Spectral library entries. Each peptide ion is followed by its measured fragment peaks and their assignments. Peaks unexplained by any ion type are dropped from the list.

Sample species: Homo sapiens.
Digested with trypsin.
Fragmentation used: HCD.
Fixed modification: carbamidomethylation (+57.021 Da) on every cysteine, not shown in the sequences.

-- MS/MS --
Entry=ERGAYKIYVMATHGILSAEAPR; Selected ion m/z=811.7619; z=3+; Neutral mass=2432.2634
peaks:
110.071,14 "immonium H"
136.075,7 "immonium Y"
175.118,4 "y1"
195.087,5 "internal HG"
235.143,5 "internal YV-CO"
239.113,4 "internal TH"
249.159,2 "internal IY-CO"
255.144,10 "y2-NH3"
263.138,5 "internal YV"
269.123,5 "b2-NH3"
272.171,7 "y2"
277.153,3 "internal IY"
286.150,5 "b2"
308.169,3 "internal HGI"
326.180,2 "y3-NH3"
343.208,25 "y3"
400.723,4 "b7-H2O(2+)"
409.217,3 "internal THGI"
409.729,2 "b7(2+)"
472.249,4 "y4"
491.260,3 "b8(2+)"
525.787,37 "y10(2+)"
540.795,3 "b9(2+)"
543.287,10 "y5"
568.314,3 "internal YKIY"
576.310,12 "y11(2+)"
606.315,2 "b10(2+)"
611.829,6 "y12(2+)"
630.318,31 "y6"
641.833,3 "b11(2+)"
642.335,3 "b11(2+) isotope"
677.349,7 "y13(2+)"
683.349,5 "b12-H2O(2+)"
692.356,4 "b12(2+)"
705.365,10 "b6"
726.883,4 "y14(2+)"
743.401,46 "y7"
751.880,11 "b13-H2O(2+)"
760.885,25 "b13(2+)"
768.745,11 "y21(3+)"
780.396,5 "b14-H2O(2+)"
780.891,6 "b14-H2O(2+) isotope"
789.396,21 "b14(2+)"
805.757,24 "p-H2O(3+)"
806.090,41 "p-NH3(3+)"
808.415,5 "y15(2+)"
818.448,8 "b7"
836.940,2 "b15-H2O(2+)"
845.937,20 "b15(2+)"
856.485,22 "y8"
902.481,10 "b16(2+)"
913.507,100 "y9"
936.993,2 "b17-H2O(2+)"
945.995,2 "b17(2+)"
946.496,3 "b17(2+) isotope"
953.518,2 "a8"
973.005,2 "b18-NH3(2+)"
981.513,8 "b8"
1046.037,10 "b19(2+)"
1050.566,38 "y10"
1074.562,3 "y20(2+)"
1080.578,7 "b9"
1151.614,26 "y11"
1211.620,6 "b10"
1222.651,16 "y12"
1254.665,4 "a11"
1282.660,9 "b11"
1353.688,11 "y13"
1365.695,6 "b12-H2O"
1366.693,6 "b12-H2O isotope"
1383.707,10 "b12"
1452.762,3 "y14"
Conf.: 98%

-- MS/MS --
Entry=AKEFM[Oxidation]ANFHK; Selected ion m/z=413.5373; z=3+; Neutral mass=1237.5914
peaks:
110.071,31 "immonium H"
120.081,28 "immonium F"
129.102,100 "y1-H2O"
130.086,10 "y1-NH3"
147.113,12 "y1"
183.113,5 "b2-NH3"
200.139,12 "b2"
266.162,15 "y2-H2O"
284.171,24 "y2"
303.144,3 "b5-H2O(2+)"
308.663,2 "y5(2+)"
311.171,5 "b3-H2O"
329.182,7 "b3"
387.202,3 "internal KEF-H2O"
399.176,4 "internal NFH"
405.215,4 "internal KEF"
423.716,2 "y7-CH4SO(2+)"
431.240,15 "y3"
455.716,3 "y7(2+)"
458.242,2 "b4-H2O"
459.228,2 "b4-NH3"
470.218,6 "internal ANFH"
476.250,10 "b4"
511.232,7 "y8-H2O(2+)"
511.732,7 "y8-H2O(2+) isotope"
520.232,2 "y8(2+)"
528.258,10 "y4-NH3"
545.283,16 "y4"
559.288,6 "b5-CH4SO"
584.285,2 "y9(2+)"
584.785,3 "y9(2+) isotope"
599.296,7 "y5-NH3"
616.320,26 "y5"
623.285,3 "b5"
699.356,7 "y6-CH4SO"
763.354,6 "y6"
846.428,3 "y7-CH4SO"
910.423,2 "y7"
Conf.: 99%

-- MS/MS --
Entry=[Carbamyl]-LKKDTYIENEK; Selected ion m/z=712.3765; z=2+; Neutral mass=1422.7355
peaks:
102.055,4 "immonium E"
129.102,100 "a1"
130.086,9 "y1-NH3"
136.076,10 "immonium Y"
147.113,20 "y1"
243.134,1 "internal IE"
244.092,3 "internal EN"
258.145,4 "y2-H2O"
265.120,1 "internal TY"
276.155,4 "y2"
373.171,4 "y3-NH3"
390.197,8 "y3"
396.260,3 "b3-NH3"
413.286,4 "b3"
502.219,2 "y4-NH3"
519.241,8 "y4"
570.283,10 "y9(2+)"
632.326,6 "y5"
634.329,11 "y10(2+)"
639.319,1 "b10(2+)"
703.862,11 "p-NH3(2+)"
795.388,5 "y6"
896.435,8 "y7"
993.445,2 "y8-H2O"
1011.461,21 "y8"
1121.536,2 "y9-H2O"
1139.557,20 "y9"
Conf.: 99%